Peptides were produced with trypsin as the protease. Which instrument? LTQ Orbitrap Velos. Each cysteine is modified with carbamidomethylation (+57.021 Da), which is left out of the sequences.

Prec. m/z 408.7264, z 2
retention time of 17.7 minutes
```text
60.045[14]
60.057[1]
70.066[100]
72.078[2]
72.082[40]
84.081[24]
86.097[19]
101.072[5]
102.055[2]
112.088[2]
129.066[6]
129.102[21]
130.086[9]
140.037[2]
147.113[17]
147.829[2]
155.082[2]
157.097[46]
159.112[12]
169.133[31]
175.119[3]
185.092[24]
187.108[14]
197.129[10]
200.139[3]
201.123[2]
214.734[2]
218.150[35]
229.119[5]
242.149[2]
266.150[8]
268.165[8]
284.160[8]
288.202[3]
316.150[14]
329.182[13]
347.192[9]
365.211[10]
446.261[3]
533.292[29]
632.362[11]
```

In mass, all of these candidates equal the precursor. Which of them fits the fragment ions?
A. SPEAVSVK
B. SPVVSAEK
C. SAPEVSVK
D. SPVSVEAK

Best fit: D

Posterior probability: 0.99
What each peak is: 60.045 (a1) | 70.066 (imm(P)) | 72.082 (imm(V)) | 84.081 (imm(K-NH3)) | 102.055 (imm(E)) | 129.102 (y1-H2O) | 130.086 (y1-NH3) | 147.113 (y1) | 157.097 (a2) | 159.112 (int(VS-CO)) | 169.133 (int(PV-CO)) | 185.092 (b2) | 187.108 (int(VS)) | 197.129 (int(PV)) | 200.139 (y2-H2O) | 201.123 (y2-NH3) | 218.150 (y2) | 229.119 (int(VE)) | 266.150 (b3-H2O) | 284.160 (b3) | 316.150 (int(SVE)) | 329.182 (y3-H2O) | 347.192 (y3) | 365.211 (y7²⁺) | 446.261 (y4) | 533.292 (y5) | 632.362 (y6)